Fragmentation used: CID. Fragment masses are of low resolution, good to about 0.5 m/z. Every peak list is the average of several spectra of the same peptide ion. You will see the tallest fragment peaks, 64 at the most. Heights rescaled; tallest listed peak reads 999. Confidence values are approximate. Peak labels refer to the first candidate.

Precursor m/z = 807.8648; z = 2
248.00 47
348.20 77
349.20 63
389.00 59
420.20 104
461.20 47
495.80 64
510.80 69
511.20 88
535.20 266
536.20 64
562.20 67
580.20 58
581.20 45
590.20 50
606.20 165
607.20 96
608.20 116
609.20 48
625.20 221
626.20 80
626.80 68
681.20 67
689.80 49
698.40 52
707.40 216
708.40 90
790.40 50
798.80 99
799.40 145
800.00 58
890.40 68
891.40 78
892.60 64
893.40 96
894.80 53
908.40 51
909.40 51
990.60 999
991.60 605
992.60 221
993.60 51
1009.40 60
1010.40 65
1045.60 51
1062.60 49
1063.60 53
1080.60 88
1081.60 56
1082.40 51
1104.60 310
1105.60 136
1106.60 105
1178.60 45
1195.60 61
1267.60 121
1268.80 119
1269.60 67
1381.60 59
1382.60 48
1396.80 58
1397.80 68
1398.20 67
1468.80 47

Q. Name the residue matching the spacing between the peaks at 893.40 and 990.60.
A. gap=97.20; residue=proline (P); residue mass=97.05

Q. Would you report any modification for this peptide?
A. No, there is none to report.

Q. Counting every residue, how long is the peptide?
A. Residue count: 13.

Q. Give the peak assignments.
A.
y_3: 420.20
y_4: 535.20
y_5: 606.20
y_6: 707.40
y_7: 893.40
y_8: 990.60
y_8 2+: 495.80
y_9: 1104.60
y_10: 1267.60
y_11: 1396.80
b_3: 348.20
b_4: 511.20
b_5: 625.20
b_7: 908.40
b_8: 1009.40
b_9: 1080.60
b_10: 1195.60
b_11: 1381.60
b_12: 1468.80
b_5-NH3: 608.20
b_7-H2O: 890.40
b_7-NH3: 891.40
b_9-H2O: 1062.60
b_10-NH3: 1178.60
prec-H2O 2+: 798.80
y_4 M+1: 536.20
b_5-NH3 M+1: 609.20
b_5 M+1: 626.20
y_6 M+1: 708.40
y_8 M+1: 991.60
b_9 M+1: 1081.60
y_9 M+1: 1105.60
b_11 M+1: 1382.60

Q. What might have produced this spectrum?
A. AFEYNPWTADWSK [0.99]

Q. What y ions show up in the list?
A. y3, y4, y5, y6, y7, y8, y9, y10 and y11.

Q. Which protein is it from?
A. Piwi-like protein 1 (piwil1, Q8UVX0), residues 465 to 477.

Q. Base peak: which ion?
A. The signal at m/z 990.60 corresponds to y_8, namely the last 8 residues (PWTADWSK), charge 1+.